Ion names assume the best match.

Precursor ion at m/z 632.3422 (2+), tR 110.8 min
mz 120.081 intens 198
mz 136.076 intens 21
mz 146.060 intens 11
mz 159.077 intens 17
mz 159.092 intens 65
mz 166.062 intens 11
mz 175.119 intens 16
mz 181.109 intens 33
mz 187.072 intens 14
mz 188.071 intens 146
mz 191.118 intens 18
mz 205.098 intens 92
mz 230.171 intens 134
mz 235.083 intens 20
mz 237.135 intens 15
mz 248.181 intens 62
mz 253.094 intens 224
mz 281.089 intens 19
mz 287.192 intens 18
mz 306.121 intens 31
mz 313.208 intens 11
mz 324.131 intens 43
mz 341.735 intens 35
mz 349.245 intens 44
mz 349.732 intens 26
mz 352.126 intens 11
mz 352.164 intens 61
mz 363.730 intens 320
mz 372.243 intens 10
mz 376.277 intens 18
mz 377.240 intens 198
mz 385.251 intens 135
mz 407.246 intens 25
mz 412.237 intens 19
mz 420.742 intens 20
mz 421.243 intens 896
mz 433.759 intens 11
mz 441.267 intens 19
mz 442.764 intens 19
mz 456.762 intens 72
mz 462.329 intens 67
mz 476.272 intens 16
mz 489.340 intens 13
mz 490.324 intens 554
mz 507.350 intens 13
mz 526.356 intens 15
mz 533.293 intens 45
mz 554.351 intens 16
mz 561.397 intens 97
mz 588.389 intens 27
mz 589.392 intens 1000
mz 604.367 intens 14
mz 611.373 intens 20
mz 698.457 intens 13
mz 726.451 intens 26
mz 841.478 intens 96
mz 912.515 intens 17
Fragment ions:
y1	205.098
y2	352.164
b1	377.240
b2	490.324
b3	589.392
b4	726.451
b4^2+	363.730
b5	841.478
b5^2+	421.243
b6	912.515
b6^2+	456.762
b5-H2O^2+	412.237
a1	349.245
a2	462.329
a3	561.397
a4	698.457
internal DA-CO	159.077
internal DA	187.072
internal VH	237.135
internal HD	253.094
internal HDA	324.131
Imm-F	120.081
Imm-W	159.092
tag ion	230.171
Peptide: (tmt)-FLVHDAFW
Estimated confidence: almost certain
Modified residues: a TMT 6/10/11-plex tag on the N-terminus
Formula: C61[13C]4H87N12[15N]O13
Theoretical neutral mass: 1262.6651 Da
Precursor mass error: +3.8 ppm
Explained intensity: 82%
Protein match: Basement membrane-specific heparan sulfate proteoglycan core protein (Hspg2, Q05793)
Neutral mass: 1262.670 Da
Termini: one end was not made by the enzyme
Residues whose order the peaks leave open: none

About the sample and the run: The sample was obtained from Mus musculus. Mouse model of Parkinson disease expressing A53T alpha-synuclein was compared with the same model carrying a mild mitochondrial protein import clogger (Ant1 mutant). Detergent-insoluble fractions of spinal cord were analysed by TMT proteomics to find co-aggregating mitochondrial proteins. Recorded for this sample: material: spinal cord, Triton X-100 insoluble fraction; extract: 0.5% Triton X-100 insoluble fraction. Protease: trypsin. The data come from Orbitrap Fusion Lumos.